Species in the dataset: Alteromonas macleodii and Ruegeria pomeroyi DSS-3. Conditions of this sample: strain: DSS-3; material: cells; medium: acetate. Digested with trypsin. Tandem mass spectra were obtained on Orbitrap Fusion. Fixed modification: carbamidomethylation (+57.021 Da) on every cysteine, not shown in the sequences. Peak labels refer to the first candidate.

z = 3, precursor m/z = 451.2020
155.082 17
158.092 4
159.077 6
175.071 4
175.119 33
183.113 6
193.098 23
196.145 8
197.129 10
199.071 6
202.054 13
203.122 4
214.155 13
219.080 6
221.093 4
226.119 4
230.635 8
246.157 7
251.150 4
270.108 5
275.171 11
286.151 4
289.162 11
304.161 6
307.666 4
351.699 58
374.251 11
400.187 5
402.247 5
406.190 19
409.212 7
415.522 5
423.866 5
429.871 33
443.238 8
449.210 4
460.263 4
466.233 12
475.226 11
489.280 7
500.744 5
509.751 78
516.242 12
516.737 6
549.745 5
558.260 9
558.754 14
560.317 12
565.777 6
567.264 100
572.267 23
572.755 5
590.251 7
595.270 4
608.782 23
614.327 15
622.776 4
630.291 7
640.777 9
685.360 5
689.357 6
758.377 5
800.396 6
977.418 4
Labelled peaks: y1 = 175.119 | y2 = 304.161 | y3 = 460.263 | y3^2 = 230.635 | y5^2 = 351.699 | y6^2 = 409.212 | y7^2 = 466.233 | y8^2 = 509.751 | y9^2 = 567.264 | y10^2 = 640.777 | b2 = 219.080 | y1-NH3 = 158.092 | y2-H2O = 286.151 | y3-NH3 = 443.238 | y5-NH3 = 685.360 | y6-NH3 = 800.396 | y8-H2O^2 = 500.744 | y9-H2O^2 = 558.260 | y9-NH3^2 = 558.754 | y10-CH4SO^2 = 608.782 | b2-CH4SO = 155.082 | b3-CH4SO = 270.108 | precursor-CH4SO^3 = 429.871
What it could be:
  AM(+15.99)DSNDLERER | 0.99
Chemical formula: C51H86N18O23S
Monoisotopic mass: 1350.5834 Da
Error: +0.6 ppm
Matched intensity: 58%
Bonds covered: 9 of 10
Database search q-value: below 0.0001
Source protein: Large ribosomal subunit assembly factor BipA (typA, Q5LRU3)
Residues: 40-50
Neutral mass: 1350.584 Da
Residues the ladder does not order: L7-E8